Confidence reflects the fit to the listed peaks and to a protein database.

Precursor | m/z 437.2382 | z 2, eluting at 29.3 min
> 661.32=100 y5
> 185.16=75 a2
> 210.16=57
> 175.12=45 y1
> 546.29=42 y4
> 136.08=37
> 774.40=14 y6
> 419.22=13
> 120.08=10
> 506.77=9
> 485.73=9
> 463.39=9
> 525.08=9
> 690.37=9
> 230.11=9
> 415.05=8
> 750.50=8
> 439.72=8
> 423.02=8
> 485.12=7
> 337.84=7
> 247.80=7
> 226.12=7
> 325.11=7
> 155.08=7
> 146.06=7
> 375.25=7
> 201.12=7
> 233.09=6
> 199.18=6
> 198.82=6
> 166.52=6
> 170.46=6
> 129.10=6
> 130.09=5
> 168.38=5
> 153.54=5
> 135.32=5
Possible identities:
1. VIDELER - 85%
2. VLDELER - 10%
I/L variants: identical fragment masses.
Elemental formula: C37H64N10O14 | Monoisotopic mass: 872.4603 Da | Bond coverage: 4 of 6 | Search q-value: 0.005 | Residues whose order the peaks leave open: E4-E6

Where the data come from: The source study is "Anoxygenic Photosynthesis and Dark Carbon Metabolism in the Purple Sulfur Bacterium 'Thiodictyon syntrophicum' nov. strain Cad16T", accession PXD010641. The biological source of the sample is Candidatus Thiodictyon syntrophicum str. Cad16. Sample conditions: strain: Cad16T; genome: GCA_002813775.1; material: cells from in situ dialysis bag culture; medium: autotrophic Pfennig's medium II; setting: Lake Cadagno chemocline, in situ. Cleavage enzyme: trypsin. MS/MS on Q Exactive, fragmentation by HCD.